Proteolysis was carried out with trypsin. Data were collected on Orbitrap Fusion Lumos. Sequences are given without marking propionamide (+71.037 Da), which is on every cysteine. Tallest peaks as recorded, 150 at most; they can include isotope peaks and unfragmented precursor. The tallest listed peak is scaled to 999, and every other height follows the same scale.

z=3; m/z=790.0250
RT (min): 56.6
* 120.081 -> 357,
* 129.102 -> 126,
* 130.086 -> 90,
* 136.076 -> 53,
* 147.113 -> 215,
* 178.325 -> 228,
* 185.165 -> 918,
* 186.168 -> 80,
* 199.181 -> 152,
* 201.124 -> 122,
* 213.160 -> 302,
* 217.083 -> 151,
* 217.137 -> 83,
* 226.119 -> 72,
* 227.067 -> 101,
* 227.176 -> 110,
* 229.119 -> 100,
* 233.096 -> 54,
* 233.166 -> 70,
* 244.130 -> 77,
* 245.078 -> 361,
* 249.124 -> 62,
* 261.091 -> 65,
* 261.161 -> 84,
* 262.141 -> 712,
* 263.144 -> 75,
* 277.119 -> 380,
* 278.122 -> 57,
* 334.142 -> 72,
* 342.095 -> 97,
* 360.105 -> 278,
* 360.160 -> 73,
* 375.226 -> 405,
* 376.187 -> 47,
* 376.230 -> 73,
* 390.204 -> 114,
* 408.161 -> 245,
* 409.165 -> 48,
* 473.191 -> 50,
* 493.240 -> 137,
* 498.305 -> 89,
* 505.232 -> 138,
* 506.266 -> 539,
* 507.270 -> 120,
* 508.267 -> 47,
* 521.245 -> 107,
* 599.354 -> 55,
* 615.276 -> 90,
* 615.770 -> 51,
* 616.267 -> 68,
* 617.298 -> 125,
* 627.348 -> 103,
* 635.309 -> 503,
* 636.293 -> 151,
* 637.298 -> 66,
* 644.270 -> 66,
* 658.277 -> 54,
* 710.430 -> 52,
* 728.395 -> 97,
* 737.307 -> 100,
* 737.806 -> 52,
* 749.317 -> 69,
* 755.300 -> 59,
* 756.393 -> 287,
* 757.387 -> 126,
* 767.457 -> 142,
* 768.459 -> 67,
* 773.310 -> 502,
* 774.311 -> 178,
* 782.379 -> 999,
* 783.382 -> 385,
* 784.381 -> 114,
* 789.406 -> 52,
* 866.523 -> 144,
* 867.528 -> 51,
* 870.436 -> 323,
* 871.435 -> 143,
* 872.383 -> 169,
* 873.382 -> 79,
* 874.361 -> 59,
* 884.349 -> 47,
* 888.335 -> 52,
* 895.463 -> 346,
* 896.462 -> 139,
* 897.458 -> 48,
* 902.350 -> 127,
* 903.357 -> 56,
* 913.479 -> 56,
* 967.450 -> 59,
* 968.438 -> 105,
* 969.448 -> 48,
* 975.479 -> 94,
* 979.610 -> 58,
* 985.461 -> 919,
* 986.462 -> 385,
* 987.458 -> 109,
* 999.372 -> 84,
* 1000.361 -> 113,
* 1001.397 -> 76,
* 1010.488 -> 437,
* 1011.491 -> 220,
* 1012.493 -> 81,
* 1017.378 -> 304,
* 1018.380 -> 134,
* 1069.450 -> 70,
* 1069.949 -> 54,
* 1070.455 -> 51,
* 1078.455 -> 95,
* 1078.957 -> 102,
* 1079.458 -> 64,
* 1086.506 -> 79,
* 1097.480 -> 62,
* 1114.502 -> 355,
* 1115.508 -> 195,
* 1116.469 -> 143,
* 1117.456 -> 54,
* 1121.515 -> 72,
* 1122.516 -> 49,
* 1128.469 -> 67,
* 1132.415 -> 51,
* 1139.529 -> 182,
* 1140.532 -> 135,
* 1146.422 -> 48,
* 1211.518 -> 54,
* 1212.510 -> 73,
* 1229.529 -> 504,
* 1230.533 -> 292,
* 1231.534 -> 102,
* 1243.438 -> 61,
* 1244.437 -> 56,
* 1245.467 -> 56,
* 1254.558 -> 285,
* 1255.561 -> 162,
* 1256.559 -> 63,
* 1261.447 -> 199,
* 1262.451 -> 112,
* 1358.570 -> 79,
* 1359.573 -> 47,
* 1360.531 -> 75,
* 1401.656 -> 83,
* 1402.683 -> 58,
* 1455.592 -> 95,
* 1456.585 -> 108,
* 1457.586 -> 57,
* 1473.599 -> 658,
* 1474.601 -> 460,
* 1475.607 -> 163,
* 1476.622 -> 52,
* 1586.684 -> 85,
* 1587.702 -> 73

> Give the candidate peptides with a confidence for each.
1. LVEREENDEDEDLFEMIDK [99%]

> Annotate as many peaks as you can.
147.11 is y1; 262.14 is y2; 375.23 is y3; 506.27 is y4; 635.31 is y5; 782.38 is y6; 895.46 is y7; 1010.49 is y8; 1139.53 is y9; 1254.56 is y10; 1078.46 is y17²⁺; 213.16 is b2; 498.31 is b4; 627.35 is b5; 756.39 is b6; 870.44 is b7; 985.46 is b8; 493.24 is b8²⁺; 1114.50 is b9; 1229.53 is b10; 615.28 is b10²⁺; 1358.57 is b11; 1473.60 is b12; 737.31 is b12²⁺; 1586.68 is b13; 129.10 is y1-H2O; 130.09 is y1-NH3; 244.13 is y2-H2O; 617.30 is y5-H2O; 1121.52 is y9-H2O; 1069.45 is y17-H2O²⁺; 967.45 is b8-H2O; 968.44 is b8-NH3; 1097.48 is b9-NH3; 1211.52 is b10-H2O; 1212.51 is b10-NH3; 1455.59 is b12-H2O; 1456.59 is b12-NH3; 185.17 is a2; 599.35 is a5; 728.40 is a6; 1086.51 is a9; 201.12 is internal VE-CO; 217.08 is internal DE-CO; 227.07 is internal DE-H2O; 229.12 is internal VE; 233.10 is internal EM-CO; 233.17 is internal LF-CO; 245.08 is internal DE; 249.12 is internal FE-CO; 261.09 is internal EM; 261.16 is internal LF; 277.12 is internal FE; 342.10 is internal DED-H2O; 360.11 is internal DED; 360.16 is internal MID; 376.19 is internal DLF; 390.20 is internal LFE; 408.16 is internal FEM; 473.19 is internal DEDL; 505.23 is internal EDLF; 521.25 is internal LFEM; 120.08 is imm F; 186.17 is a2 M+1; 263.14 is y2 M+1; 278.12 is internal FE M+1; 376.23 is y3 M+1; 409.17 is internal FEM M+1; 507.27 is y4 M+1; 737.81 is b12²⁺ M+1; 783.38 is y6 M+1; 784.38 is y6 M+2; 871.44 is b7 M+1; 896.46 is y7 M+1; 897.46 is y7 M+2; 969.45 is b8-NH3 M+1; 986.46 is b8 M+1; 987.46 is b8 M+2; 1011.49 is y8 M+1; 1012.49 is y8 M+2; 1069.95 is y17-H2O²⁺ M+1; 1070.46 is y17-H2O²⁺ M+2; 1078.96 is y17²⁺ M+1; 1079.46 is y17²⁺ M+2; 1115.51 is b9 M+1; 1122.52 is y9-H2O M+1; 1140.53 is y9 M+1; 1230.53 is b10 M+1; 1231.53 is b10 M+2; 1255.56 is y10 M+1; 1256.56 is y10 M+2; 1359.57 is b11 M+1; 1457.59 is b12-NH3 M+1; 1474.60 is b12 M+1; 1475.61 is b12 M+2; 1476.62 is b12 M+3

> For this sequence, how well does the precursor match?
With a calculated m/z of 790.0214, the error comes to +4.5 ppm.

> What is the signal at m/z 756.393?
The m/z 756.393 peak is b6, meaning the first 6 residues (LVEREE), charge 1+.